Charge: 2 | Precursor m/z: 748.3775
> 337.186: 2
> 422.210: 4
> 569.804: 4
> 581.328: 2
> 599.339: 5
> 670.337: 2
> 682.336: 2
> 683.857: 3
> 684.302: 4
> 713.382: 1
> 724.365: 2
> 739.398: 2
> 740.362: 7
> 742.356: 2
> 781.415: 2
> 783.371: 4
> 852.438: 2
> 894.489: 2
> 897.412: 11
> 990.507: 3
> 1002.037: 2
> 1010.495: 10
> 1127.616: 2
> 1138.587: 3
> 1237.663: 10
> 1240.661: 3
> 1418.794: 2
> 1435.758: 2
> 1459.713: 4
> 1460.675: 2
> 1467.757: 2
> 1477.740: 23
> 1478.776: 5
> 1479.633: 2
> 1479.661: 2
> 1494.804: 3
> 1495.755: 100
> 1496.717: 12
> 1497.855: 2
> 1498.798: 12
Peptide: EEVKINVFDMSGK
Assignment confidence: 99%
Calculated mass: 1494.7388 Da; Mass error: +1.1 ppm; Intensity explained: 60%; Neutral mass: 1494.740 Da; Order not fixed by the main ion series: F8-D9, M10-K13
Identified fragments:
y4	422.210
y10 2+	569.804
b5-H2O	581.328
b5	599.339
y12 2+	683.857
y6	684.302
b6	713.382
y7	783.371
y8	897.412
y9	1010.495
y10	1138.587
y11	1237.663
parent	1495.755

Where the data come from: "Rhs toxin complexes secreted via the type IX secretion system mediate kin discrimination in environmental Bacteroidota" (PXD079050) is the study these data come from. Organism(s): Chryseobacterium nematophagum. Recorded for this sample: material: culture supernatant (secreted proteins); genotype: wild type; time: overnight culture; extract: TCA precipitation. Digestion protease: trypsin. Mass spectrometer: timsTOF HT.